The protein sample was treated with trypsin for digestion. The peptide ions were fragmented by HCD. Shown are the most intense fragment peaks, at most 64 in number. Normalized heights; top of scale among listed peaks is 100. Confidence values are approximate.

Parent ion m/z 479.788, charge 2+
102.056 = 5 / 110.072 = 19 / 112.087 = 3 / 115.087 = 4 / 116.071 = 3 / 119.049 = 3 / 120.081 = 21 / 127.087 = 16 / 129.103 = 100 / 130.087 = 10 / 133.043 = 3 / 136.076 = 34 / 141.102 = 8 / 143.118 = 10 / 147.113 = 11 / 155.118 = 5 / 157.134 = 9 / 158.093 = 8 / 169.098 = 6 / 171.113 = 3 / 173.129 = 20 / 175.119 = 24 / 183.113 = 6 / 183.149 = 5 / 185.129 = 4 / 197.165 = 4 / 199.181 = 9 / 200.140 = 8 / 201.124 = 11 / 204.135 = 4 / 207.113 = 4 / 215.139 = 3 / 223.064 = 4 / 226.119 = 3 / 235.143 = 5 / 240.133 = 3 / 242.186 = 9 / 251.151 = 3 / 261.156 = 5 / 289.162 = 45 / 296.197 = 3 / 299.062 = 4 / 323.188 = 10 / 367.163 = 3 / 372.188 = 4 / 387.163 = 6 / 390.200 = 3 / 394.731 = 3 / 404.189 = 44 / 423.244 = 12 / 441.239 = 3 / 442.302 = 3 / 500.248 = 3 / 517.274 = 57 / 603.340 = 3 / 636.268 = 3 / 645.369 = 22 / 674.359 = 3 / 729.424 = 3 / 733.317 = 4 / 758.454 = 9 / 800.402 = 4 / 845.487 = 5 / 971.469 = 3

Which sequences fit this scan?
{"LSLKLN(deam)GGR": "99%"}

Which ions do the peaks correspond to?
y5 517.274, y3 289.162, y4 404.189, y1 175.119, y6 645.369, a2 173.129, y8²⁺ 423.244, b2 201.124, y6²⁺ 323.188, int. LK 242.186, y7 758.454, y1-NH3 158.093, y4-NH3 387.163, b2-H2O 183.113, y8 845.487, b3-H2O 296.197, y5-NH3 500.248, immonium R-NH3 112.087, b4 442.302